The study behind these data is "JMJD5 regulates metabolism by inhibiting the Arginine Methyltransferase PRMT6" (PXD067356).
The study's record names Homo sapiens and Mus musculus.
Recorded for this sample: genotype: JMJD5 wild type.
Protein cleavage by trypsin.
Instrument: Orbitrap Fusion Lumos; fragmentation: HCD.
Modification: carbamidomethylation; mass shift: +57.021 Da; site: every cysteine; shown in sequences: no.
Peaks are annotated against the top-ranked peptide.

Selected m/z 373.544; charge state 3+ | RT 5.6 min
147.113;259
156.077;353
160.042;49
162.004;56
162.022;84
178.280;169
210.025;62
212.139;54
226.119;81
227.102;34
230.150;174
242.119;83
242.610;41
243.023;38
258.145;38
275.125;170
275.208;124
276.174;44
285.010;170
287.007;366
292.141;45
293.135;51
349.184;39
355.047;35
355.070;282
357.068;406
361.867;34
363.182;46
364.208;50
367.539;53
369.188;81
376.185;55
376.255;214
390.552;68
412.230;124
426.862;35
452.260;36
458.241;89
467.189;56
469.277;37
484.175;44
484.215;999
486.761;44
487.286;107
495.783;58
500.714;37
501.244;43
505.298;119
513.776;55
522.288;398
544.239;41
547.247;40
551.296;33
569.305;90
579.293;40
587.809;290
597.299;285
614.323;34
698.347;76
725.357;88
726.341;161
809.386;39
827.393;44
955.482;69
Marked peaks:
147.113,y1
242.119,b4-H2O++
242.610,b4-NH3++
275.208,y2
363.182,b6-H2O++
367.539,parent-H2O+++
369.188,b3-NH3
376.255,y3
484.215,b4-NH3
486.761,b8++
487.286,y4-H2O
495.783,y8++
501.244,b4
505.298,y4
597.299,b5-NH3
614.323,b5
725.357,b6-H2O
726.341,b6-NH3
827.393,b7-NH3
955.482,b8-NH3
Peptide call: QTRDLETKK, very high
PTMs: none | Chemical formula: C46H83N15O17 | Bonds covered: 6 of 8 | Neutral mass: 1117.610 Da